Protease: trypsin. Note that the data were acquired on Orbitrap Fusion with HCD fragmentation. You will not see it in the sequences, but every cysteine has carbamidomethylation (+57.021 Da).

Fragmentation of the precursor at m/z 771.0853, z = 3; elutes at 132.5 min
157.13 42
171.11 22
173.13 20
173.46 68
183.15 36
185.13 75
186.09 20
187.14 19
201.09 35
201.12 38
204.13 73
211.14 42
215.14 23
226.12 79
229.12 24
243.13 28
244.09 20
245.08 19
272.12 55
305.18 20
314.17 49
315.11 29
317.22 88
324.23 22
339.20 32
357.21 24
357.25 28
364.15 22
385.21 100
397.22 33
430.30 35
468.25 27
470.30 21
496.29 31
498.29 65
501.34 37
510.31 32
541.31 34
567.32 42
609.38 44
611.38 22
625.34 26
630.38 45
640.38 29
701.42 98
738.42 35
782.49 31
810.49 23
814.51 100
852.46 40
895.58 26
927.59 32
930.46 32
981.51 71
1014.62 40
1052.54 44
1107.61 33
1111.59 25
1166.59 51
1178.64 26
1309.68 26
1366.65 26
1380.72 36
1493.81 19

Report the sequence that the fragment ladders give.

Neutral mass 2310.234 Da (precursor m/z 771.0853, 3+).

The y-ion series, read from the C-terminus, with a start of 19.018 (water plus a proton):
y2 204.13: +185.11 = a gap, perhaps G + K
y3 317.22: +113.09 = L/I
y4 430.30: +113.08 = L/I
y5 501.34: +71.04 = A
y6 630.38: +129.04 = E
y7 701.42: +71.04 = A
y8 814.51: +113.09 = L/I
y9 927.59: +113.08 = L/I
y10 1014.62: +87.03 = S
From: last y ion; to: whole peptide (MH+); difference: 1296.62 = a stretch that the mass alone does not identify

Starting from a proton (1.007), the b series reads from the N-terminus:
b2 211.14: +210.13 = a gap, perhaps L/I + P
b3 324.23: +113.09 = L/I
b4 510.31: +186.08 = W
b5 609.38: +99.07 = V
b6 738.42: +129.04 = E
b7 852.46: +114.04 = N
b8 981.51: +129.05 = E
b9 1052.54: +71.03 = A
b10 1166.59: +114.05 = N

From b 1166.59, y 1014.62 and the neutral mass: 131.04 = M

That gives {210.13}LWVENEANMSLLAEALL{185.11}; these steps do not settle the rest. L = Leu or Ile.

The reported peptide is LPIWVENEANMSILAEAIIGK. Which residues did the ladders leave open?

210.13 = LP (calculated 210.137)
185.11 = GK (calculated 185.116)
Peptide mass: 2310.229 Da (calculated).

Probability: 98%
Fragment matches: 814.51 is y8 | 385.21 is int LAEA | 701.42 is y7 | 317.22 is y3 | 204.13 is y2 | 981.51 is b8 | 272.12 is int AEA | 1166.59 is b10 | 314.17 is int LAE | 630.38 is y6 | 1052.54 is b9 | 609.38 is b5 | 211.14 is b2 | 852.46 is b7 | 1014.62 is y10 | 501.34 is y5 | 183.15 is a2 | 738.42 is b6 | 430.30 is y4 | 397.22 is int PIW | 927.59 is y9 | 510.31 is b4 | 496.29 is int PIWV | 1366.65 is b12-H2O | 625.34 is int PIWVE | 324.23 is b3